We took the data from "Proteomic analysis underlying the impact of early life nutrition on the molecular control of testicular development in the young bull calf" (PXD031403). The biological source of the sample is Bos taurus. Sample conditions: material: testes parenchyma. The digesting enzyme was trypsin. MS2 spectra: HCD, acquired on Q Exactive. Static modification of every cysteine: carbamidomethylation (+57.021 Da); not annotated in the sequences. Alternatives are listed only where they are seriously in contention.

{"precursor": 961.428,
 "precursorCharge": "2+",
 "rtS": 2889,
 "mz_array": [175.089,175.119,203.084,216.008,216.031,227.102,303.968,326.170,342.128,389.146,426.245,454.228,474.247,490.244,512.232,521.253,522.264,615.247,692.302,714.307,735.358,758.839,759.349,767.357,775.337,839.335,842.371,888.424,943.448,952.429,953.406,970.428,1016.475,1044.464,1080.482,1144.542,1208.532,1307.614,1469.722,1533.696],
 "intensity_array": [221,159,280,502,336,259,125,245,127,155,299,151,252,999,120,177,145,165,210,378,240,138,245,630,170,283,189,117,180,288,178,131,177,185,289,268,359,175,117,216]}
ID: AMADPEVQQIM(ox)SDPAM(ox)R
Estimated confidence: 99%
Modifications: oxidation on M11 and oxidation on M16
Calculated monoisotopic mass: 1920.8380 Da
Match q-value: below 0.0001
Order taken from the database: A1-M2, A3-D4, P5-E6, S12-D13, P14-M16
Peaks accounted for: 175.089 a2, 175.119 y1, 203.084 b2, 227.102 int. PE, 326.170 int. PEV, 342.128 int. DPE, 389.146 b4, 426.245 y4-CH4SO, 454.228 int. PEVQ, 490.244 y4, 615.247 b6, 692.302 y6, 714.307 b7, 735.358 y13-CH4SO^2, 758.839 y13-NH3^2, 767.357 y13^2, 775.337 y7-CH4SO, 839.335 y7, 842.371 b8, 888.424 y8-CH4SO, 952.429 y8, 953.406 b9-NH3, 970.428 b9, 1016.475 y9-CH4SO, 1080.482 y9, 1144.542 y10-CH4SO, 1208.532 y10, 1307.614 y11, 1533.696 y13